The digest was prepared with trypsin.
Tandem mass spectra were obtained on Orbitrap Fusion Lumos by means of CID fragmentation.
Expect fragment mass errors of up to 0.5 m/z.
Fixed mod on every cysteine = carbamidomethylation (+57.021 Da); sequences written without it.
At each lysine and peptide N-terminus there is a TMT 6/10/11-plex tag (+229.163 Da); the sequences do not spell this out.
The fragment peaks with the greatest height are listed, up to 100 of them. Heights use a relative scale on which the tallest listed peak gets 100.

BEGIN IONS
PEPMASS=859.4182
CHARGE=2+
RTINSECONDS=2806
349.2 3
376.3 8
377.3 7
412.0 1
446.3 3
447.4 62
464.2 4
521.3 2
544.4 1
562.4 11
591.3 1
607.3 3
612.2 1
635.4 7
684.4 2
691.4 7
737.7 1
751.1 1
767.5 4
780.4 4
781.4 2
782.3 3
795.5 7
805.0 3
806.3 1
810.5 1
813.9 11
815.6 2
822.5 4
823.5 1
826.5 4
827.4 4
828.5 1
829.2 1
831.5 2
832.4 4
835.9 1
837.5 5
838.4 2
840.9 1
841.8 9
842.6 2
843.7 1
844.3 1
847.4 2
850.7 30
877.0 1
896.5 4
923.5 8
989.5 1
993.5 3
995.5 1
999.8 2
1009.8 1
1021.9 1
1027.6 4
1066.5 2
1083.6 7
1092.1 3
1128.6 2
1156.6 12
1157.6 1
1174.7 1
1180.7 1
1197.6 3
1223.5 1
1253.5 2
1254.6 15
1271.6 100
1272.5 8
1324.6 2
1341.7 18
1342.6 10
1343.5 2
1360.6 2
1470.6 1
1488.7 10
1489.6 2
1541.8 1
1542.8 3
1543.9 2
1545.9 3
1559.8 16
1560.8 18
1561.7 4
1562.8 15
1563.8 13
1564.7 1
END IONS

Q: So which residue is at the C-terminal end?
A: That is lysine (K).

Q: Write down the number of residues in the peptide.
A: 11 residues long.

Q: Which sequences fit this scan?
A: FSGNCTMEDAK
Confidence: 99%

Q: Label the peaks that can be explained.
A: 1271.6 b9, 447.4 y2, 850.7 precursor-H2O++, 1341.7 y10, 1254.6 y9, 1156.6 b8, 562.4 y3, 376.3 y1, 923.5 y6, 1272.5 b9 isotope, 377.3 b1, 795.5 b5, 635.4 b4, 1083.6 y7, 691.4 y4, 464.2 b2, 767.5 a5, 896.5 b6, 822.5 y5, 1027.6 b7, 349.2 a1, 1197.6 y8, 446.3 b2-H2O, 1253.5 b9-H2O, 521.3 b3, 1066.5 y7-NH3, 823.5 y5 isotope, 1157.6 b8 isotope

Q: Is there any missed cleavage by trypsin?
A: None were missed.